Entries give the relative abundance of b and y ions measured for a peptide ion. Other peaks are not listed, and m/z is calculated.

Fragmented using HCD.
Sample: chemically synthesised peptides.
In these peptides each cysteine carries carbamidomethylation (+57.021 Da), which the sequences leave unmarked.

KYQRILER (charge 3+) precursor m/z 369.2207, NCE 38
(175.1190 1000) [y1] (292.1656 20) [b2] (304.1616 230) [y2] (343.7190 90) [y5++] (407.7483 270) [y6++]
(417.2456 390) [y3] (489.2800 940) [y7++] (530.3297 520) [y4]

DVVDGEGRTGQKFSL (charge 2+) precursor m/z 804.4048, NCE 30
(132.1019 53) [y1] (215.1026 1000) [b2] (219.1339 116) [y2] (314.1711 168) [b3] (366.2024 63) [y3]
(486.2195 32) [b5] (494.2973 105) [y4] (497.2774 42) [y9++] (590.3094 263) [y11++] (621.8073 21) [b12++]
(647.8229 105) [y12++] (695.3415 368) [b13++] (697.3572 211) [y13++] (738.8575 200) [b14++] (780.4250 32) [y7]
(828.3846 84) [b8] (929.4323 189) [b9] (936.5261 21) [y8] (986.4537 32) [b10] (993.5476 116) [y9]
(1114.5123 189) [b11] (1179.6117 189) [y11] (1242.6073 116) [b12] (1294.6385 274) [y12] (1393.7070 95) [y13]

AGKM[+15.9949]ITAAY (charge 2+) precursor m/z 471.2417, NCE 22
(129.0659 10) [b2] (182.0812 1000) [y1] (253.1183 500) [y2] (257.1608 20) [b3] (309.6676 20) [b6++]
(324.1554 90) [y3] (345.1862 210) [b7++] (380.7047 460) [b8++] (404.1962 20) [b4] (425.2031 70) [y4]
(435.7231 20) [y8++] (517.2803 150) [b5] (618.3279 170) [b6] (689.3651 520) [b7] (760.4022 780) [b8]
(813.4175 20) [y7] (870.4390 20) [y8]

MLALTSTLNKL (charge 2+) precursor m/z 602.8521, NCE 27
(132.1019 70) [y1] (245.1318 660) [b2] (260.1969 80) [y2] (316.1689 640) [b3] (374.2398 90) [y3]
(429.2530 100) [b4] (480.7899 10) [y9++] (487.3239 50) [y4] (530.3007 70) [b5] (537.3319 30) [y10++]
(588.3715 80) [y5] (675.4036 280) [y6] (718.3804 10) [b7] (776.4512 600) [y7] (831.4645 20) [b8]
(889.5353 380) [y8] (945.5074 20) [b9] (960.5724 1000) [y9] (1073.6565 130) [y10]

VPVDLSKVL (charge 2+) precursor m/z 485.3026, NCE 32
(132.1019 130) [y1] (197.1284 480) [b2] (231.1703 160) [y2] (296.1969 40) [b3] (359.2653 90) [y3]
(370.2211 290) [b7++] (411.2238 80) [b4] (419.7553 30) [b8++] (435.7684 1000) [y8++] (446.2973 90) [y4]
(524.3079 60) [b5] (559.3813 90) [y5] (611.3399 40) [b6] (674.4083 450) [y6] (739.4349 290) [b7]
(773.4767 220) [y7] (870.5295 160) [y8]

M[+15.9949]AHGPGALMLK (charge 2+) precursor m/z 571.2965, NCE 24
(147.1128 370) [y1] (219.0798 60) [b2] (260.1969 140) [y2] (356.1387 220) [b3] (376.1814 30) [b8++]
(391.2374 70) [y3] (413.1602 100) [b4] (441.7017 70) [b9++] (462.2602 1000) [y9++] (497.7787 30) [y10++]
(498.2437 30) [b10++] (504.3214 20) [y4] (638.2715 30) [b7] (729.4327 140) [y7] (751.3556 140) [b8]
(786.4542 370) [y8] (882.3961 280) [b9] (923.5131 120) [y9] (994.5502 20) [y10] (995.4801 210) [b10]

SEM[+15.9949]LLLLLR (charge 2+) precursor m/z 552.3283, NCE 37
(175.1190 380) [y1] (217.0819 330) [b2] (288.2030 220) [y2] (364.1173 390) [b3] (401.2871 400) [y3]
(477.2014 90) [b4] (514.3712 950) [y4] (590.2854 20) [b5] (627.4552 1000) [y5] (740.5392 760) [y6]
(887.5746 120) [y7]

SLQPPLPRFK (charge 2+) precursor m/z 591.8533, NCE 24
(201.1234 140) [b2] (329.1819 230) [b3] (379.2396 20) [y6++] (426.2347 20) [b4] (427.7660 660) [y7++]
(491.7953 90) [y8++] (547.3351 60) [y4] (548.3373 20) [y9++] (636.3715 20) [b6] (757.4719 100) [y6]
(854.5247 1000) [y7] (982.5833 30) [y8]

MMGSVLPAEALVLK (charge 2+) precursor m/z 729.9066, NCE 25
(147.1128 40) [y1] (260.1969 30) [y2] (263.0883 190) [b2] (320.1097 90) [b3] (359.2653 20) [y3]
(407.1417 90) [b4] (420.7631 20) [y8++] (477.3051 10) [y9++] (506.2101 120) [b5] (543.3865 20) [y5]
(619.2942 110) [b6] (664.3864 30) [y13++] (672.4291 10) [y6] (743.4662 20) [y7] (840.5189 1000) [y8]
(953.6030 430) [y9] (1052.6714 130) [y10] (1139.7035 50) [y11] (1196.7249 330) [y12] (1327.7654 20) [y13]

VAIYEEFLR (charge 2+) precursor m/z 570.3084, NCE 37
(171.1128 410) [b2] (175.1190 200) [y1] (284.1969 60) [b3] (288.2030 40) [y2] (435.2714 170) [y3]
(564.3140 280) [y4] (693.3566 480) [y5] (856.4199 1000) [y6] (969.5040 400) [y7] (1040.5411 240) [y8]